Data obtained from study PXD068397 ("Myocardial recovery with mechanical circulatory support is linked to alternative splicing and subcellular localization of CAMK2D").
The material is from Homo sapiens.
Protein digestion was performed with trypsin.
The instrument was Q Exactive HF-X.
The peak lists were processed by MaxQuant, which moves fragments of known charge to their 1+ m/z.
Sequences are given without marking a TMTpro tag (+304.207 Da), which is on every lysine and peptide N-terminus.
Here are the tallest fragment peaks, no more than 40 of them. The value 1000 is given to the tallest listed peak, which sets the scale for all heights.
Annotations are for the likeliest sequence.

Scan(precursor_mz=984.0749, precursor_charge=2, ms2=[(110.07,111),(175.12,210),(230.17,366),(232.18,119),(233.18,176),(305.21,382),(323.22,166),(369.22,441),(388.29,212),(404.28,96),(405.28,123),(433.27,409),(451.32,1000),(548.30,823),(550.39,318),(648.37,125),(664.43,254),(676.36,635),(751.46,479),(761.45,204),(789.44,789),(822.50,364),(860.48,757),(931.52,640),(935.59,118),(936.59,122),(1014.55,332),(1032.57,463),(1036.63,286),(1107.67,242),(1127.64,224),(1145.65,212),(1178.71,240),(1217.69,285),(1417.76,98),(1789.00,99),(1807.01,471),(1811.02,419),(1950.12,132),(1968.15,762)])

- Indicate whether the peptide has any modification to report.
  Affirmative: deamidation on N2.

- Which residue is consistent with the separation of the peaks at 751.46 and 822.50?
  Here the gap is 71.04, a match for alanine (A) with its residue mass of 71.04.

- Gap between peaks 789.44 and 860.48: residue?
  Gap: 71.04 | Match: alanine (A) | Residue mass: 71.04

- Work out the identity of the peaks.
  y1+ +K = 451.32 | y2+ +V = 550.39 | y3+ +N = 664.43 | y4+ +S = 751.46 | y5+ +A = 822.50 | y6+ +L = 935.59 | y7+ +T = 1036.63 | y8+ +A = 1107.67 | y9+ +A = 1178.71 | b1+ +Q = 433.27 | b2+ +N(+0.98) = 548.30 | b3+ +Q = 676.36 | b4+ +L = 789.44 | b5+ +A = 860.48 | b6+ +A = 931.52 | b7+ +T = 1032.57 | b8+ +L = 1145.65 | b11+ +ASN = 1417.76 | b7-H2O+ = 1014.55 | b8-H2O+ = 1127.64 | a1+ = 405.28 | a3+ = 648.37 | a4+ = 761.45 | intact tag = 305.21 | y6+ M+1 = 936.59

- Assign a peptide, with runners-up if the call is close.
  QN(+0.98)QLAATLASNVK (firm)